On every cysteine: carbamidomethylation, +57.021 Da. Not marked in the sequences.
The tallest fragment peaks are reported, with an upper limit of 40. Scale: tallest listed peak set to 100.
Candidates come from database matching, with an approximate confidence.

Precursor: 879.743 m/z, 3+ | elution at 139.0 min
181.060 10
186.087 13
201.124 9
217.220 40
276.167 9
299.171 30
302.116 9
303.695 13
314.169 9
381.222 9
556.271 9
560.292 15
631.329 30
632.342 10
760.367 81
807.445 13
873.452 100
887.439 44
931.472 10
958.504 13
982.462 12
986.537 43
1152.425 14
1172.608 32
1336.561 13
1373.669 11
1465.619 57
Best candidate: YGEDDDRVDSIAEWLLEAFHTR, high, 90%
Elemental formula: C116H169N31O40
Intensity explained: 63%
Bonds covered: 9 of 21
From protein: Formate acetyltransferase (pfl, Q59934)
Position in protein: 566-587
Organism: Streptococcus mutans
Observed mass: 2636.207 Da
Order taken from the database: Y1-S10, I11-A12, F19-H20, T21-R22
Explained peaks: {"y2": 276.167, "y4": 560.292, "y5": 631.329, "y6": 760.367, "y7": 873.452, "y8": 986.537, "y9": 1172.608, "b10": 1152.425, "b12": 1336.561, "b13": 1465.619, "int. SI": 201.124, "int. IAE": 314.169}

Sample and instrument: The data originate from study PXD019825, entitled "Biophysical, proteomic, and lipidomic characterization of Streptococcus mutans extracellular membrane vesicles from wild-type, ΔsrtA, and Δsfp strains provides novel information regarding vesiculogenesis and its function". The sample analysed here came from Streptococcus mutans serotype C. Conditions of this sample: material: cytoplasmic membrane; medium: Terleckyj defined medium; genotype: srtA deletion. Enzymatic digestion was performed using trypsin. Mass spectrometer: Q Exactive HF.